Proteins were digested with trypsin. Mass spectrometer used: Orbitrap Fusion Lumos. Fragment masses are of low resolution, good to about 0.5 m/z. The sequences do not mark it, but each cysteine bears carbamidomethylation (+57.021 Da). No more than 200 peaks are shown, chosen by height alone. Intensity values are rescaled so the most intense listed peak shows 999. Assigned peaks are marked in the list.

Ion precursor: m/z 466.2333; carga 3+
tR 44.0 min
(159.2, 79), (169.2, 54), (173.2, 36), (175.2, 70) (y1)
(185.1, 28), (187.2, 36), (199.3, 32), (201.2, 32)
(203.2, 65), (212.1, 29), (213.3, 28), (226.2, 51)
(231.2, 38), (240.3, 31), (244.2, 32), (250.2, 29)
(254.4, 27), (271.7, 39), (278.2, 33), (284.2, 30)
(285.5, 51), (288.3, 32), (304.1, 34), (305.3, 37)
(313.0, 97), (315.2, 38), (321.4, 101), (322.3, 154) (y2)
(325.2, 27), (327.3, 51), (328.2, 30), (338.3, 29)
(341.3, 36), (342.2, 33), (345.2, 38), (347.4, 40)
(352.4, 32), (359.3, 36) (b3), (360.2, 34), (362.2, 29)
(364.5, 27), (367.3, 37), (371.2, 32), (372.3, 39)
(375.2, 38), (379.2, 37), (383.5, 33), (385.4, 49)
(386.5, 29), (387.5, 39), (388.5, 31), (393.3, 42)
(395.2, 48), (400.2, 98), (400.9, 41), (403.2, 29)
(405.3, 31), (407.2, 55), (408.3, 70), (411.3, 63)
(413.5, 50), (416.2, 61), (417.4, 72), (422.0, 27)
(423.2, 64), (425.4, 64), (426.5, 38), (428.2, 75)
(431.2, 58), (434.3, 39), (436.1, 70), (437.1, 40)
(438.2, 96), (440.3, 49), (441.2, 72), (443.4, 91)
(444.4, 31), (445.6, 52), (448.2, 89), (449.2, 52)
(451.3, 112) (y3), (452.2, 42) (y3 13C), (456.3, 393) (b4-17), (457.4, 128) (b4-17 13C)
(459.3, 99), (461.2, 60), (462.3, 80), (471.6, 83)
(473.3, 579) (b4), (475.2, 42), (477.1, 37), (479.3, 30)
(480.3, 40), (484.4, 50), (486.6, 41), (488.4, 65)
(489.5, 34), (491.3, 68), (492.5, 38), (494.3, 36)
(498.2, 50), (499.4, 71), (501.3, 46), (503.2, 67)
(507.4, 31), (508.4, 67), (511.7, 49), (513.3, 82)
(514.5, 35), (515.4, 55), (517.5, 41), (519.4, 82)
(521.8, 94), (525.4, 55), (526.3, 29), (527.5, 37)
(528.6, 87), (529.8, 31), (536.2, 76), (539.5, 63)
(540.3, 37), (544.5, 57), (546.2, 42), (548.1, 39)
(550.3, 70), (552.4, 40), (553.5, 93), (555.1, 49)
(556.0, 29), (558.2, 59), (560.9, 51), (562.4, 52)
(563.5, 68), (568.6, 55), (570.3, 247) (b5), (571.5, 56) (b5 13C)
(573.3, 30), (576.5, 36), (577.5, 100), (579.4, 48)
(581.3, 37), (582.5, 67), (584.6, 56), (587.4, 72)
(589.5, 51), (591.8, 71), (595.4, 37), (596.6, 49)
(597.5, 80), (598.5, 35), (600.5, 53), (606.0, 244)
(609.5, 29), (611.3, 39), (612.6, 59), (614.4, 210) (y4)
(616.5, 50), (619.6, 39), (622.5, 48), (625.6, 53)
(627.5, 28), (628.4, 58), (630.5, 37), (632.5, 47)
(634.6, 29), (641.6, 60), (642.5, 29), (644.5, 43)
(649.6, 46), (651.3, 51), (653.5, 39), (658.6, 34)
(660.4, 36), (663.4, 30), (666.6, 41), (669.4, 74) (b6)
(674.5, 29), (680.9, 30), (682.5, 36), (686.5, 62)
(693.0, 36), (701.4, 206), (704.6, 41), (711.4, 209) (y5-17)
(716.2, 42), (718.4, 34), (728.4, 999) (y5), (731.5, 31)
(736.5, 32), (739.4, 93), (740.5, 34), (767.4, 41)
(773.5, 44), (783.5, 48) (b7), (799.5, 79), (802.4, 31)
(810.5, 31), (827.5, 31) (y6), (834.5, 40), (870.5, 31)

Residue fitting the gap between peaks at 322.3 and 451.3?
With a residue mass of 129.0, glutamate (E) matches the gap of 129.0.

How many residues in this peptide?
It contains 11 residues.

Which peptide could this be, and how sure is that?
KTENPVNYEFR
Est. probability: 0.99
Competing matches: nothing close

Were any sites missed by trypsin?
The number of missed sites is 1: after K1.

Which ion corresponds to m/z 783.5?
Assignment for m/z 783.5: b7, i.e. the first 7 residues (KTENPVN), charge 1+.

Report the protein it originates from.
Thy-1 membrane glycoprotein (THY1, A0ABM5EQD4), residues 43 to 53.